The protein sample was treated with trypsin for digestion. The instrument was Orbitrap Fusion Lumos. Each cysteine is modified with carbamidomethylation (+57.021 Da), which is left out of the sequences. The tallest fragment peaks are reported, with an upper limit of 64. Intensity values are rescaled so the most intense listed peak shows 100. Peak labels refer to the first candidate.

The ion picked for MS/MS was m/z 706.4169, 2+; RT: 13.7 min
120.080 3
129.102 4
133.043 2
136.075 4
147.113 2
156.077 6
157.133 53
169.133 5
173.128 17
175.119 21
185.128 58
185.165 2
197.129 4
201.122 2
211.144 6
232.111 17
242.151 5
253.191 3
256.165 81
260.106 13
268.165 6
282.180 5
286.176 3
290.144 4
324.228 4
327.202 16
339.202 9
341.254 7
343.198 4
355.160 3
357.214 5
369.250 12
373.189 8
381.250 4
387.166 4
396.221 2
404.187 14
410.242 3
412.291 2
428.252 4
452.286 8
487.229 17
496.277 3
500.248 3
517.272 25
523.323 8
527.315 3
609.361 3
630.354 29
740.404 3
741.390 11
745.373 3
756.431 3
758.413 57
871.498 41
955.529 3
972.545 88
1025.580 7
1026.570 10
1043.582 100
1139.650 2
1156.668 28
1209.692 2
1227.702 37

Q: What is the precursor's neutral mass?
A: It comes to 1410.819 Da, via (m/z − 1.00728) × 2.

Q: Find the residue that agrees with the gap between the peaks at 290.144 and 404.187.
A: Between the peaks lies a gap of 114.043, matching asparagine (N), for which the residue mass is 114.043.

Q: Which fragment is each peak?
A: 175.119 y1+ +R, 290.144 y2+ +D, 404.187 y3+ +N, 517.272 y4+ +I, 630.354 y5+ +I, 758.413 y6+ +Q, 871.498 y7+ +L, 972.545 y8+ +T, 1043.582 y9+ +A, 1156.668 y10+ +L, 1227.702 y11+ +A, 185.128 b2+ +AI, 256.165 b3+ +A, 369.250 b4+ +L, 387.166 y3-NH3+, 500.248 y4-NH3+, 740.404 y6-H2O+, 741.390 y6-NH3+, 1025.580 y9-H2O+, 1209.692 y11-H2O+, 523.323 b6-H2O+, 157.133 a2+, 341.254 a4+, 242.151 internal-LQ, 268.165 internal-LAT-H2O, 286.176 internal-LAT, 343.198 internal-TLQ, 357.214 internal-ALAT

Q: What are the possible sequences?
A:
  AIALATLQIINDR [almost certain, 99%]

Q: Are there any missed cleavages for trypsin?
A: None present.

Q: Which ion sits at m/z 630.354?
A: What appears at m/z 630.354 is y5+, namely the last 5 residues (IINDR), charge 1+.

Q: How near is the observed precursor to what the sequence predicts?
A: The m/z calculates to 706.4170, so the error is -0.2 ppm.

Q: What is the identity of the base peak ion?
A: m/z 1043.582 = y9+; the last 9 residues (ATLQIINDR), charge 1+.